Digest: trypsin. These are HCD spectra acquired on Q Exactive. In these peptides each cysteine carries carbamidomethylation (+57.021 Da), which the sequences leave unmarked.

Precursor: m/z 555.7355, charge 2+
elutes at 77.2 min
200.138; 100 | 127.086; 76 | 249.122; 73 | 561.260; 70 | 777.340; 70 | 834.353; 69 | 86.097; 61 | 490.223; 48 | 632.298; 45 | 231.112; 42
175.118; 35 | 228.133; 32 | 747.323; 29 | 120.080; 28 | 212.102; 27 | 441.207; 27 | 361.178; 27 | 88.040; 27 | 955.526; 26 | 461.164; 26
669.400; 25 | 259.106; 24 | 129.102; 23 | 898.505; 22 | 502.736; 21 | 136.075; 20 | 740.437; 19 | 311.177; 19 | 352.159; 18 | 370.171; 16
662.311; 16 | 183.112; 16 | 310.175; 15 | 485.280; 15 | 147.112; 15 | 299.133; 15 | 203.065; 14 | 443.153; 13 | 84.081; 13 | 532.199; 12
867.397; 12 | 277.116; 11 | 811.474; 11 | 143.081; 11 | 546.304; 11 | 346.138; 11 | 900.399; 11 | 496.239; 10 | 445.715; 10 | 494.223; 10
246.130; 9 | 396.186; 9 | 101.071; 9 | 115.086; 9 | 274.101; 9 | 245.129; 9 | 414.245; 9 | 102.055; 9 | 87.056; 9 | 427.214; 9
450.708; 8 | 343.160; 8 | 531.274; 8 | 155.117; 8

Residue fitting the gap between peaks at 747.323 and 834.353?
The gap is 87.030, which matches serine (S), residue mass 87.032.

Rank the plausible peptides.
EFSDAAEADR
Confidence in the match: 99%

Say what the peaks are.
88.040 -> Imm-D, 102.055 -> a1, 120.080 -> Imm-F, 175.118 -> y1, 249.122 -> a2, 259.106 -> b2-H2O, 274.101 -> internal-SDA, 277.116 -> b2, 343.160 -> internal-AAEA, 346.138 -> b3-H2O, 361.178 -> y3, 461.164 -> b4-H2O, 490.223 -> y4, 532.199 -> b5-H2O, 561.260 -> y5, 632.298 -> y6, 747.323 -> y7, 834.353 -> y8

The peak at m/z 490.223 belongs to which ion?
m/z: 490.223 | Ion: y4 | Description: the last 4 residues (EADR), charge 1+

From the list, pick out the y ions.
y1, y3, y4, y5, y6, y7 and y8.

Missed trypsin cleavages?
No missed cleavages.

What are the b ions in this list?
b2.